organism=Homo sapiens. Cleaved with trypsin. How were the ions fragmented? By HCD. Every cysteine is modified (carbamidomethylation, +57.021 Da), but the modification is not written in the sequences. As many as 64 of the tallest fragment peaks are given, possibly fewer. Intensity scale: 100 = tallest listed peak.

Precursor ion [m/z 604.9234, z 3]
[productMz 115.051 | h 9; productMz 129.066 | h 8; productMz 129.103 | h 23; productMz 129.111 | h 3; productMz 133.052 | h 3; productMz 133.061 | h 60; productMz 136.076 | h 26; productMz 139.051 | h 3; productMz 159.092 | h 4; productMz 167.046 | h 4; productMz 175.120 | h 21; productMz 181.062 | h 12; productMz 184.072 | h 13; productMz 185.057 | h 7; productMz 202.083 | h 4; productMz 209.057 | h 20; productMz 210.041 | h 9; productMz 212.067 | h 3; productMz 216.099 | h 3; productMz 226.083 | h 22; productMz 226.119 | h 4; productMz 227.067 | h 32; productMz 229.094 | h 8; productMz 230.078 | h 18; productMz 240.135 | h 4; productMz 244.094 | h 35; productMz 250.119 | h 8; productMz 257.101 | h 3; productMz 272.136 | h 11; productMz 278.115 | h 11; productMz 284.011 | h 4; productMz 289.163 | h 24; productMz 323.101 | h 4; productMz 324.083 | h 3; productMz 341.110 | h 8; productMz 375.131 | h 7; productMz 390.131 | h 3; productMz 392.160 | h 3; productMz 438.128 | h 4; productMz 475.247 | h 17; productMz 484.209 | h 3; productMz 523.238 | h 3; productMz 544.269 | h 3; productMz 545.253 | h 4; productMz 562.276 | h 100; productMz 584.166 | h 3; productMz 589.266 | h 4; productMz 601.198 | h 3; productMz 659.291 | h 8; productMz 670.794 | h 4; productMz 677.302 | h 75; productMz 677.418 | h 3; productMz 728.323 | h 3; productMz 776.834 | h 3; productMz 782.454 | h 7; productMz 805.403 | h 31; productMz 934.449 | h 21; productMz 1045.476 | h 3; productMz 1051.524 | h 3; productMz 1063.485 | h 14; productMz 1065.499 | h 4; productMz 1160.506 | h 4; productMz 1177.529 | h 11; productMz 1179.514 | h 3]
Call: DQNN[+0.9840]YNEEKDSWNR (0.70); else DQN[+0.9840]NYNEEKDSWNR (0.20); else DQNNYNEEKDSWNR at M+1 (0.05)
Source protein: Acetylcholine receptor subunit delta (CHRND, Q07001); Organism: Homo sapiens; Observed mass: 1811.748 Da
Fragment matches (top candidate): 562.28 (y4), 677.30 (y5), 244.09 (b2), 227.07 (b2-NH3), 805.40 (y6), 136.08 (imm. Y), 289.16 (y2), 226.08 (b2-H2O), 175.12 (y1), 934.45 (y7), 230.08 (internal-NN[+0.9840]), 475.25 (y3), 1063.49 (y8), 278.12 (internal-YN), 1177.53 (y9), 272.14 (y2-NH3), 659.29 (y5-H2O), 341.11 (b3-NH3), 250.12 (internal-YN-CO), 202.08 (internal-NN[+0.9840]-CO), 670.79 (y10++), 589.27 (y9++), 545.25 (y4-NH3), 159.09 (imm. W), 1160.51 (y9-NH3), 728.32 (y11++), 544.27 (y4-H2O), 216.10 (a2), 523.24 (y8-H2O++), 1045.48 (y8-H2O)